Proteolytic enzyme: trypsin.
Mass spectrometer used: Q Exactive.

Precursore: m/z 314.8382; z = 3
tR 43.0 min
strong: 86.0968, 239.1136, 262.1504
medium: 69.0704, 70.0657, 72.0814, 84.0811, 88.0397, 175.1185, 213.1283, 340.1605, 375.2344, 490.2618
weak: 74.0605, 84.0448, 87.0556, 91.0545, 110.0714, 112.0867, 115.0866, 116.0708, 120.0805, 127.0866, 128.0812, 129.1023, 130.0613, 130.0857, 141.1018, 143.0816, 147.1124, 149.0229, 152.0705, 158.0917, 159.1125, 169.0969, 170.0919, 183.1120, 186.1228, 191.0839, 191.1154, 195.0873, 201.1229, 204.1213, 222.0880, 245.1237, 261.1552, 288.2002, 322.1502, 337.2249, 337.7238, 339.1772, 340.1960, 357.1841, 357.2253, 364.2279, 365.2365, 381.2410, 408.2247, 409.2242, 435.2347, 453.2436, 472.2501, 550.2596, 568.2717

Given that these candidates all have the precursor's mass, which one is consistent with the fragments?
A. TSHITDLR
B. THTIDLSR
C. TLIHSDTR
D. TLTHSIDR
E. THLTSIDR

B, THTIDLSR. Ion matches (b and y): 2 for A, 8 for B, 1 for C, 3 for D and 4 for E.

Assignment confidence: secure, 99%
Peak labels: 74.0605: a_1 | 86.0968: imm L/I | 88.0397: imm D | 110.0714: imm H | 112.0867: imm R-NH3 | 158.0917: y_1-NH3 | 175.1185: y_1 | 183.1120: internal LS-H2O | 201.1229: internal LS | 239.1136: b_2 | 245.1237: y_2-NH3 | 262.1504: y_2 | 322.1502: b_3-H2O | 340.1605: b_3 | 357.2253: y_3-H2O | 375.2344: y_3 | 435.2347: b_4-H2O | 453.2436: b_4 | 472.2501: y_4-H2O | 490.2618: y_4 | 550.2596: b_5-H2O | 568.2717: b_5